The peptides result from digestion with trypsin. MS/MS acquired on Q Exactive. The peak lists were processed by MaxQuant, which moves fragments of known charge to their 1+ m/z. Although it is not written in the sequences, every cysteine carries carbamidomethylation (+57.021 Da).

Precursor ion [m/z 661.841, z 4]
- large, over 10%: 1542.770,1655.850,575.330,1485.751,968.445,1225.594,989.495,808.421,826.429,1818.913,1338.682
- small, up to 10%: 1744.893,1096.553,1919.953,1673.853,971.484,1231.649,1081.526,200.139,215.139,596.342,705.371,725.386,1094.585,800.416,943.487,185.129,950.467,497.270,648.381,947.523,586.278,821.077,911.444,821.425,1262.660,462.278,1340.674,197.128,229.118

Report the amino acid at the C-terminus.
Arginine (R)

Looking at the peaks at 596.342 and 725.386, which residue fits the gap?
They sit 129.044 apart, and that matches glutamate (E) (residue mass 129.043).

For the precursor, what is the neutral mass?
Result 2643.335 Da; calc: (m/z − 1.00728) × 4.

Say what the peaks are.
[(575.33, "y5"), (1096.55, "y9"), (1225.59, "y10 +E"), (1338.68, "y11 +I"), (1485.75, "y12 +F"), (1542.77, "y13 +G"), (1655.85, "y14 +I"), (1818.91, "y15 +Y"), (1919.95, "y16 +T"), (497.27, "b5"), (596.34, "b6 +V"), (725.39, "b7 +E"), (826.43, "b8 +T"), (989.50, "b9 +Y"), (808.42, "b8-H2O"), (971.48, "b9-H2O"), (197.13, "internal PV"), (229.12, "internal VE")]

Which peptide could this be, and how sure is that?
DKGPVVETYIGFIESYRDPFGVR (prob. 99%)

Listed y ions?
y5, y9, y10, y11, y12, y13, y14, y15 and y16.

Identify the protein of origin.
Dipeptidyl peptidase 3 (dpp3, A7RZW4), residues 314 to 336.

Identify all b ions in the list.
b5, b6, b7, b8 and b9.

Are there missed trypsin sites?
2, on the C-terminal side of K2 and R17.